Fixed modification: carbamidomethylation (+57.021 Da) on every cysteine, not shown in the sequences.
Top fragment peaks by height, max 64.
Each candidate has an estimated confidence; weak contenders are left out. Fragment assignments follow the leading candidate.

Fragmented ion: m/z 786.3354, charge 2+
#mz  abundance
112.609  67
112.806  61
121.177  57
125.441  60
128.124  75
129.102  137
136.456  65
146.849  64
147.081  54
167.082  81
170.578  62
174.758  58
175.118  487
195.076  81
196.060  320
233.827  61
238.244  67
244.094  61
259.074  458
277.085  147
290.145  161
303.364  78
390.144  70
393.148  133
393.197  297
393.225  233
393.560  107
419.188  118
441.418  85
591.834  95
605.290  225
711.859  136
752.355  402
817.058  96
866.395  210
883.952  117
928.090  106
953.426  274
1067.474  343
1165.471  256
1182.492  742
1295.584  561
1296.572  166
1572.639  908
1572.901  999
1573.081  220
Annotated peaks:
m/z 175.118: y(1)
m/z 290.145: y(2)
m/z 419.188: y(3)
m/z 605.290: y(5)
m/z 752.355: y(6)
m/z 866.395: y(7)
m/z 953.426: y(8)
m/z 1067.474: y(9)
m/z 1182.492: y(10)
m/z 1295.584: y(11)
m/z 277.085: b(2)
m/z 1165.471: y(10)-17
m/z 259.074: b(2)-18
Likeliest peptide: EM[+15.9949]IDNSNFSVEDR (confidence 0.99)
Calculated mass: 1570.6570 Da | Explained intensity: 45% | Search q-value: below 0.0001 | Source protein: non-specific serine/threonine protein kinase (G4VIN1) | Location: 48-60 | Protein's organism: Schistosoma mansoni | Precursor neutral mass: 1570.656 Da

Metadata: Sampled organism(s): Schistosoma mansoni. Sample conditions: material: esophageal fragment of adult worm; time: adult, 45 days after mouse infection. The digest was prepared with trypsin. MS used: Q Exactive HF.